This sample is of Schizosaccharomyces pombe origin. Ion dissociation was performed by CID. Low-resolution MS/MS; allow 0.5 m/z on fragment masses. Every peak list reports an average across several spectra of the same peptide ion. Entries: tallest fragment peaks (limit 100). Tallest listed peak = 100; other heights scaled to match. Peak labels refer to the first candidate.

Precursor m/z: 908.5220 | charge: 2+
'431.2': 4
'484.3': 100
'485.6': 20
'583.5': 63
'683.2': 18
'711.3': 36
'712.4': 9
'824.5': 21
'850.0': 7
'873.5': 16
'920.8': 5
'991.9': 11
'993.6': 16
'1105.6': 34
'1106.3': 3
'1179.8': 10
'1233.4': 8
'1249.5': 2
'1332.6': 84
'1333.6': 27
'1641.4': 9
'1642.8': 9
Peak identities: 484.3 is y4 | 583.5 is y5 | 711.3 is y6 | 712.4 is y6 isotope | 824.5 is y7 | 920.8 is y8-NH3 | 1105.6 is b9 | 1179.8 is y10 | 1233.4 is b10 | 1332.6 is b11 | 1333.6 is b11 isotope
Top hit: DLNFFIEIIQVPIVR - strong
Mods: none
Formula: C87H138N20O22
Calculated mass: 1815.0295 Da
Bonds covered: 5 of 14
Source protein: Pantoate--beta-alanine ligase (pan6, Q09673)